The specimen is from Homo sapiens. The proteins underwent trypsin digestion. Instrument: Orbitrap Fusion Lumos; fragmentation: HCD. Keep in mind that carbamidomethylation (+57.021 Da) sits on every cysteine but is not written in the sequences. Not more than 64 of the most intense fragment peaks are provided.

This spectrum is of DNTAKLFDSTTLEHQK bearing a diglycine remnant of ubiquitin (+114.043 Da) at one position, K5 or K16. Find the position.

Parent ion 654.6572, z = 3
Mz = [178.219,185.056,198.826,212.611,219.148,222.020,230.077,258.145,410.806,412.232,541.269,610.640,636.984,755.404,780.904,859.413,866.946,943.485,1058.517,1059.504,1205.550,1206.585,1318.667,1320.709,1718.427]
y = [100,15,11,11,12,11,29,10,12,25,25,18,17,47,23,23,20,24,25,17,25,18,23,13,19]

Answer: K5 (DNTAK[+114.0429]LFDSTTLEHQK). y3 at 412.232, y6 at 755.404 and y9 at 1058.517 will fit K5 but will not fit K16.

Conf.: near certain
Annotation:
* 230.08 = b2
* 258.15 = y2-NH3
* 412.23 = y3
* 541.27 = y4
* 755.40 = y6
* 780.90 = y12^2
* 866.95 = y14^2
* 943.49 = y8
* 1058.52 = y9
* 1318.67 = y11